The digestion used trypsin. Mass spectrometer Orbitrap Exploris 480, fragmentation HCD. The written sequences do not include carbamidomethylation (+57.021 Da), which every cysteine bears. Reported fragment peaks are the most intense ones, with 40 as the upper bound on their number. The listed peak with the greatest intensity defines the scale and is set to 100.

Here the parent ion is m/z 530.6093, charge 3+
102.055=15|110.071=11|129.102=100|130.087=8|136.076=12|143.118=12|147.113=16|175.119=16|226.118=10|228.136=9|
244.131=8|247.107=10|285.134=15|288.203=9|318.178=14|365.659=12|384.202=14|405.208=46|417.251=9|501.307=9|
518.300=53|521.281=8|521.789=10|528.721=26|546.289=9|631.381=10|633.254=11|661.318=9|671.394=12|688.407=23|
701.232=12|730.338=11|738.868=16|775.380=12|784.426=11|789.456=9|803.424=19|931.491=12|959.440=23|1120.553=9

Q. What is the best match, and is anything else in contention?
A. INNKDTDTGILSGNK
P(correct): 0.99
Could also be: none found

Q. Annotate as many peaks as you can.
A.
y1-H2O 129.102
y1-NH3 130.087
y1 147.113
b2 228.136
y2-NH3 244.131
y3 318.178
y4 405.208
y5 518.300
y6 631.381
y7 688.407
y14++ 738.868
y8 789.456
b9 959.440
y11 1120.553

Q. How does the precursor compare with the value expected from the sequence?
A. Theoretical m/z 530.6092; mass error +0.3 ppm.

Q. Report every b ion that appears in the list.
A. b2 and b9.